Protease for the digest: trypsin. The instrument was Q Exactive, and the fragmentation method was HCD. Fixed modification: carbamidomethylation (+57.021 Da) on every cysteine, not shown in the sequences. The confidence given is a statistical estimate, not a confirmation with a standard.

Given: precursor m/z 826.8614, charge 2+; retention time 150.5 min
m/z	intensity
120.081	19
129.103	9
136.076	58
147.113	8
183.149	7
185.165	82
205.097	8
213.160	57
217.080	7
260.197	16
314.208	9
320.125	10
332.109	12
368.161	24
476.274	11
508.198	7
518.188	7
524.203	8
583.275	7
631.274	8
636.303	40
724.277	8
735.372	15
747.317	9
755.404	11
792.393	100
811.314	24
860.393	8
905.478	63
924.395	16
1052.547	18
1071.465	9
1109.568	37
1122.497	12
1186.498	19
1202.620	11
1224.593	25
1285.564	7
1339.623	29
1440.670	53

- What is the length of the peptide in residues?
  The peptide is 14 residues long.

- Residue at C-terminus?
  K, that is, lysine.

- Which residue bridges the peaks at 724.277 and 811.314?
  The interval measures 87.037 and matches serine (S), residue mass 87.032.

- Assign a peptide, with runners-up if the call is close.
  FGYVDFLSAEDM(+15.99)DK (confidence 99%)

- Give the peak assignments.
  120.081 is immonium F, 129.103 is y1-H2O, 136.076 is immonium Y, 147.113 is y1, 205.097 is b2, 368.161 is b3, 524.203 is y4, 724.277 is y6, 747.317 is y7-CH4SO, 811.314 is y7, 924.395 is y8, 1071.465 is y9, 1122.497 is y10-CH4SO, 1186.498 is y10, 1285.564 is y11

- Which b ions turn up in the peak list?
  b2 and b3.

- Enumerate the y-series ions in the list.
  y1, y4, y6, y7, y8, y9, y10 and y11.